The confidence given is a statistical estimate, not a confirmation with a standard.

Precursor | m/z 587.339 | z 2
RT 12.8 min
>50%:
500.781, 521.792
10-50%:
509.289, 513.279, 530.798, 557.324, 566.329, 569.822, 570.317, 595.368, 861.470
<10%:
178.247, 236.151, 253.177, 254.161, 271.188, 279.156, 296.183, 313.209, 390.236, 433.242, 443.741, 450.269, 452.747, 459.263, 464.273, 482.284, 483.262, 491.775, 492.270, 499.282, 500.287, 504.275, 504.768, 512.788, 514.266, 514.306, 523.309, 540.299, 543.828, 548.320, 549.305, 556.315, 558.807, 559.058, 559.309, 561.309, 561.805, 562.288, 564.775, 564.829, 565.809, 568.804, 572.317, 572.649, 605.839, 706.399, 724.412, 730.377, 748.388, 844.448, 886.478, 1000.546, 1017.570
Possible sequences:
#1 RRHEHAVRL (very strong)
Mods: none
Chemical formula: C49H84N22O12
Calculated mass: 1172.6639 Da
From protein: Pleckstrin homology domain-containing family G member 3 (PLEKHG3, A1L390)
Residues: 274-282
Fragment annotation:
ion	m/z
y5	595.368
y6	724.412
y7	861.470
y8	1017.570
y8++	509.289
b2	313.209
b3	450.269
b7	886.478
b7++	443.741
b8++	521.792
y6-H2O	706.399
y7-NH3	844.448
y8-NH3	1000.546
y8-H2O++	500.287
b2-NH3	296.183
b3-NH3	433.242
b4-NH3	562.288
b8-H2O++	512.788
b8-NH3++	513.279
internal HAVR	464.273

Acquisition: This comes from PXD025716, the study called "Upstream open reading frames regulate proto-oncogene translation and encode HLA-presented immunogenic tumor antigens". Organism: Homo sapiens. The sample: material: CD34-enriched hematopoietic progenitor cells from mobilized blood; clinical group: benign (no hematological malignancy); extract: HLA class I peptides (W6/32 immunoaffinity); method: nano-LC-MS/MS, Orbitrap Fusion Lumos, CID, positive. The peptides were analyzed without enzymatic digestion. MS/MS fragmentation: CID.